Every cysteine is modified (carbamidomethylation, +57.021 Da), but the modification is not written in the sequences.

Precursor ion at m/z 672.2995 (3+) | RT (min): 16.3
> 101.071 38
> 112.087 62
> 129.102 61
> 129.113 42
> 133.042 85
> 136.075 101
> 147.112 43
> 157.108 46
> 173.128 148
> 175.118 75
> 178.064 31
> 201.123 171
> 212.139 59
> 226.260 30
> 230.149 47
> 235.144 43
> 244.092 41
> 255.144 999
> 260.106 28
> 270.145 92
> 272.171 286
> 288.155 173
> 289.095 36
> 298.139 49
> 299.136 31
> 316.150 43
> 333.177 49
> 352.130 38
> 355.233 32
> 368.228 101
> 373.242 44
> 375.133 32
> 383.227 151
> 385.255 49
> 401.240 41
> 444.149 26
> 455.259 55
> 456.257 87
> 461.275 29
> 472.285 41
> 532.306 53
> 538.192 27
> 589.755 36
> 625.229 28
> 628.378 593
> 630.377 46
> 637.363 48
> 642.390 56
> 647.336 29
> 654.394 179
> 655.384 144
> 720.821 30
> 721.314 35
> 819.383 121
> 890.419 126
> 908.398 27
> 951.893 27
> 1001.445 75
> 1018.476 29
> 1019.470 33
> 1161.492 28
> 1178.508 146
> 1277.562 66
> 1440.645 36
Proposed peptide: LSDAGMYVCQAGDDAKADK
Confidence in the match: firm, 99%
Other possibilities: none
Modified residues: only the fixed ones; Bonds covered: 13 of 18; Precursor neutral mass: 2013.877 Da; Order taken from the database: L1-S2, A4-M6, G12-D13, A17-D18
Peak labels: 101.071 immonium Q; 129.102 y1-H2O; 133.042 immonium C(cam); 136.075 immonium Y; 147.112 y1; 173.128 a2; 201.123 b2; 244.092 int. DAG; 260.106 int. AGM; 288.155 a3; 298.139 b3-H2O; 316.150 b3; 333.177 y3; 352.130 int. GMY; 375.133 int. DAGM; 461.275 y4; 532.306 y5; 589.755 y11++; 647.336 y6; 720.821 y13++; 819.383 y8; 890.419 y9; 1001.445 y10-NH3; 1018.476 y10; 1161.492 y11-NH3; 1178.508 y11; 1277.562 y12; 1440.645 y13

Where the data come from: enzyme=trypsin. The spectra were recorded on Orbitrap Exploris 480.